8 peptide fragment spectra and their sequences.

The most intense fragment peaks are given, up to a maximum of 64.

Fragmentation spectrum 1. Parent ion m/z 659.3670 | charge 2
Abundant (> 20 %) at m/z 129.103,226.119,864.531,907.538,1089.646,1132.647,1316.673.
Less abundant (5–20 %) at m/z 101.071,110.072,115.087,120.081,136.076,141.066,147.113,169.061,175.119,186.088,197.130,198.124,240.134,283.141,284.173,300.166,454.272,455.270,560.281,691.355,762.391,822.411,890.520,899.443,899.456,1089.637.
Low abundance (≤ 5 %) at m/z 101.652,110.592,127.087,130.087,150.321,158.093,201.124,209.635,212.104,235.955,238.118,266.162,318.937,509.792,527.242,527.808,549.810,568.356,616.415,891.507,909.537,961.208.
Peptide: ANPQPELLK[Carbamyl]HK
ID confidence: 90%
Explained intensity: 32%; Observed mass: 1316.719 Da
Assigned peaks: 101.071 is imm. Q, 110.072 is imm. H, 129.103 is y(1)-H2O, 130.087 is y(1)-NH3, 147.113 is y(1), 158.093 is a(2), 169.061 is b(2)-NH3, 186.088 is b(2), 266.162 is y(2)-H2O, 283.141 is b(3), 284.173 is y(2), 454.272 is y(7)^2, 455.270 is y(3), 509.792 is y(8)-NH3^2, 568.356 is y(4), 890.520 is y(7)-NH3, 907.538 is y(7), 1132.647 is y(9)

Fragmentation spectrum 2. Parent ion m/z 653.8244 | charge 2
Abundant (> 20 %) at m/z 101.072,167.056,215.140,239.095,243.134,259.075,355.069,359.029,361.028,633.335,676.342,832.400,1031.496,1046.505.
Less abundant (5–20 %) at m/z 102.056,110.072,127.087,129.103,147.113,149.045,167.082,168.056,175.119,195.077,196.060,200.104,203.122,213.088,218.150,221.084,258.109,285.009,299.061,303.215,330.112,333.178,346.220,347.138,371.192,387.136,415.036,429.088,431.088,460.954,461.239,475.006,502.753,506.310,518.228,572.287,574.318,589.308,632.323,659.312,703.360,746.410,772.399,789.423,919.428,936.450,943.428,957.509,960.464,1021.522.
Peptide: IEQM[Oxidation]LSQDK[Carbamyl]R
ID confidence: 90%
Explained intensity: 27%; Observed mass: 1305.634 Da
Assigned peaks: 101.072 is imm. Q, 102.056 is imm. E, 175.119 is y(1), 215.140 is a(2), 243.134 is b(2), 346.220 is y(2), 371.192 is b(3), 518.228 is b(4), 572.287 is y(4)-NH3, 589.308 is y(4), 659.312 is y(5)-NH3, 676.342 is y(5), 772.399 is y(6)-NH3, 789.423 is y(6), 919.428 is y(7)-NH3, 936.450 is y(7), 943.428 is b(8)-H2O, 1046.505 is y(8)-H2O

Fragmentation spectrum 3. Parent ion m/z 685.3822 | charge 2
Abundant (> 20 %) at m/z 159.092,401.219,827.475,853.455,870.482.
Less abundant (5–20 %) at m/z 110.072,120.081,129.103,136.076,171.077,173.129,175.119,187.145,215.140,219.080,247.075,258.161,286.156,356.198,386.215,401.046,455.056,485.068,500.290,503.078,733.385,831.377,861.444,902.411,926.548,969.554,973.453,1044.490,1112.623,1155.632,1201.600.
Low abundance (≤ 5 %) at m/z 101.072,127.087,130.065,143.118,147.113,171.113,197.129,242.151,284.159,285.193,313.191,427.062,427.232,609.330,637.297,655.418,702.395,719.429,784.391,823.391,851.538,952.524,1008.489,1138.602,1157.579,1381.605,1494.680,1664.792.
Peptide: TLWVPALK[Carbamyl]QDR
ID confidence: 90%
Explained intensity: 50%; Observed mass: 1368.750 Da
Assigned peaks: 101.072 is imm. Q, 159.092 is imm. W, 175.119 is y(1), 187.145 is a(2), 197.129 is b(2)-H2O, 215.140 is b(2), 258.161 is int. WV-CO, 285.193 is int. LK[Carbamyl], 286.156 is int. WV, 401.219 is b(3), 427.232 is y(7)-NH3^2, 500.290 is b(4), 702.395 is y(5), 853.455 is y(7)-NH3, 870.482 is y(7), 952.524 is y(8)-NH3, 969.554 is y(8), 1138.602 is y(9)-NH3, 1155.632 is y(9)

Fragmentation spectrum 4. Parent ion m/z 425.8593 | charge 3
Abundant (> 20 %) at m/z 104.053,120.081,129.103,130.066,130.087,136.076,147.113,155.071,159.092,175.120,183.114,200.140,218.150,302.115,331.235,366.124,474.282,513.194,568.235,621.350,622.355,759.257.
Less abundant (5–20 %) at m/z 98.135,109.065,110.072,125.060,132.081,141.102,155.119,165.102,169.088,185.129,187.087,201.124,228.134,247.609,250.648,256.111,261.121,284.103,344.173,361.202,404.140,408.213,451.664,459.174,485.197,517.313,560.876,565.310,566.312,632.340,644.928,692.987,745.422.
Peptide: MD[Dehydrated]HFMDWLAK
ID confidence: 85%
Explained intensity: 57%; Observed mass: 1274.556 Da
Assigned peaks: 104.053 is imm. M, 110.072 is imm. H, 120.081 is imm. F, 129.103 is y(1)-H2O, 130.087 is y(1)-NH3, 147.113 is y(1), 159.092 is imm. W, 185.129 is int. LA, 200.140 is y(2)-H2O, 201.124 is y(2)-NH3, 218.150 is y(2), 250.648 is y(4)-NH3^2, 302.115 is int. DW, 331.235 is y(3), 366.124 is b(3), 485.197 is a(4), 513.194 is b(4), 517.313 is y(4), 632.340 is y(5), 759.257 is b(6)

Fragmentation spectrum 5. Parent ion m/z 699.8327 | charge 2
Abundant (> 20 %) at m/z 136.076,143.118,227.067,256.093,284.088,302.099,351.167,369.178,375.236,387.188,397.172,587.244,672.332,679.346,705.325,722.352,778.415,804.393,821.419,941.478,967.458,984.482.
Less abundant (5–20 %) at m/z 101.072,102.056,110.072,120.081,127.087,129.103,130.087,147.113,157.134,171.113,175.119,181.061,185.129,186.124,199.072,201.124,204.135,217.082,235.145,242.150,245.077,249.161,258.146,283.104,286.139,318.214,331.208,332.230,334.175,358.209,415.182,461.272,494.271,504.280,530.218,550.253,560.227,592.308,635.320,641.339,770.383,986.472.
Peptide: EDGIYVSMEGK[Carbamyl]K
ID confidence: 90%
Explained intensity: 54%; Observed mass: 1397.651 Da
Assigned peaks: 102.056 is a(1), 129.103 is y(1)-H2O, 130.087 is y(1)-NH3, 136.076 is imm. Y, 143.118 is int. GI-CO, 147.113 is y(1), 171.113 is int. GI, 217.082 is a(2), 227.067 is b(2)-H2O, 245.077 is b(2), 284.088 is b(3)-H2O, 286.139 is int. DGI, 302.099 is b(3), 318.214 is y(2), 334.175 is int. GIY, 358.209 is y(3)-NH3, 375.236 is y(3), 387.188 is a(4), 397.172 is b(4)-H2O, 415.182 is b(4), 504.280 is y(4), 635.320 is y(5), 705.325 is y(6)-NH3, 722.352 is y(6), 804.393 is y(7)-NH3, 821.419 is y(7), 967.458 is y(8)-NH3, 984.482 is y(8)

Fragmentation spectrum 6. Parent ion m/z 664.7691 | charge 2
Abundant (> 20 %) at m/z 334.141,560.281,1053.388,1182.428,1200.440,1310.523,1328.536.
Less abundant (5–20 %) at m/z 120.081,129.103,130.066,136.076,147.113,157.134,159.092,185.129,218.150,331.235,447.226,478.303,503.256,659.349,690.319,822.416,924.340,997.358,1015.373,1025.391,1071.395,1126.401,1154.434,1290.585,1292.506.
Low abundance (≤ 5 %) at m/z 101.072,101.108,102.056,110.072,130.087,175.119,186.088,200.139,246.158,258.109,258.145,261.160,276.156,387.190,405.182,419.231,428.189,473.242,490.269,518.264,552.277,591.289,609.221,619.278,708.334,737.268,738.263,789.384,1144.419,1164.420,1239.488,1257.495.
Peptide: ALEGEAEWEEK with a calcium ion in place of two protons (+37.947 Da) (unlocalised)
ID confidence: 90%
Observed mass: 1327.524 Da
Assigned peaks: 101.108 is imm. K, 102.056 is imm. E, 129.103 is y(1)-H2O, 130.087 is y(1)-NH3, 147.113 is y(1), 157.134 is a(2), 159.092 is imm. W, 185.129 is b(2), 258.145 is y(2)-H2O, 276.156 is y(2), 387.190 is y(3)-H2O, 609.221 is b(6), 738.263 is b(7), 924.340 is b(8), 997.358 is y(8)-H2O, 1015.373 is y(8), 1025.391 is a(9), 1053.388 is b(9), 1126.401 is y(9)-H2O, 1144.419 is y(9), 1154.434 is a(10), 1164.420 is b(10)-H2O, 1182.428 is b(10), 1239.488 is y(10)-H2O, 1257.495 is y(10), 1328.536 is parent

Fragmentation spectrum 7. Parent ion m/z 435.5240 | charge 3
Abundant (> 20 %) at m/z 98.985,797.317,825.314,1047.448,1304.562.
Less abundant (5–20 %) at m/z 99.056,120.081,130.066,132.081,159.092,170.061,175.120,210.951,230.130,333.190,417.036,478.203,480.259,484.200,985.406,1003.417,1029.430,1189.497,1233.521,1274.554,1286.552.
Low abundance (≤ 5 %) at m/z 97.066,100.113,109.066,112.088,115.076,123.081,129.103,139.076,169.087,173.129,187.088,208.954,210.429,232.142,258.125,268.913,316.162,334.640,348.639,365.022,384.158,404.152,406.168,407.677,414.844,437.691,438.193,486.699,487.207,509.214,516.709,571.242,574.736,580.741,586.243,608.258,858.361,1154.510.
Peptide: AWEALSEFTGR with a calcium ion in place of two protons (+37.947 Da) (unlocalised)
ID confidence: 90%
Observed mass: 1303.550 Da
Assigned peaks: 112.088 is imm. R-NH3, 120.081 is imm. F, 159.092 is imm. W, 175.120 is y(1), 230.130 is a(2), 232.142 is y(2), 258.125 is b(2), 316.162 is y(3)-NH3, 333.190 is y(3), 480.259 is y(4), 608.258 is y(10)-H2O^2, 797.317 is a(7), 825.314 is b(7), 1029.430 is y(9)-H2O, 1047.448 is y(9), 1233.521 is y(10), 1304.562 is parent

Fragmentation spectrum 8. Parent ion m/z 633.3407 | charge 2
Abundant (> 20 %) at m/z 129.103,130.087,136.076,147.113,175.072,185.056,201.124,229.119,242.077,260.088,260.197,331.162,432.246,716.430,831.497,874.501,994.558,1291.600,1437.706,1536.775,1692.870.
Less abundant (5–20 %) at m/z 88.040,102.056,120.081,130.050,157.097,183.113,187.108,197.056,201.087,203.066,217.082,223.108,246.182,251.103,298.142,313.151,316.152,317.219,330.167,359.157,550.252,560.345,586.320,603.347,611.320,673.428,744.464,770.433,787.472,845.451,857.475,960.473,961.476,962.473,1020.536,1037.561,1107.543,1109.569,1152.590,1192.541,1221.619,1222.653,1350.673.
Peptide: LDYSALK[Carbamyl]GDLK
ID confidence: 90%
Explained intensity: 35%; Observed mass: 1264.667 Da
Assigned peaks: 88.040 is imm. D, 129.103 is y(1)-H2O, 130.087 is y(1)-NH3, 136.076 is imm. Y, 147.113 is y(1), 201.124 is a(2), 229.119 is b(2), 260.197 is y(2), 432.246 is y(4), 550.252 is b(5), 586.320 is y(5)-NH3, 603.347 is y(5), 716.430 is y(6), 787.472 is y(7), 857.475 is y(8)-NH3, 874.501 is y(8), 1020.536 is y(9)-NH3, 1037.561 is y(9), 1152.590 is y(10)

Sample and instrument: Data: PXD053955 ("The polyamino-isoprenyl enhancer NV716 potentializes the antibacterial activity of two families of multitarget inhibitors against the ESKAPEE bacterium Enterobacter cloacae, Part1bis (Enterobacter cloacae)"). Sampled organism(s): Enterobacter cloacae. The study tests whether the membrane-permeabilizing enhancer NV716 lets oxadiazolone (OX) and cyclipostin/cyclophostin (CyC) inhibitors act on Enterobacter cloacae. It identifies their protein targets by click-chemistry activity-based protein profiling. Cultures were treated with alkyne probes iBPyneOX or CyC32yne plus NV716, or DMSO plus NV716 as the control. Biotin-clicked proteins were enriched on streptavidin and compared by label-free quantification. Proteins were cut into peptides with trypsin. Run on Q Exactive Plus. Multiply charged fragments may be listed at their singly charged m/z, since the data were charge-deconvoluted.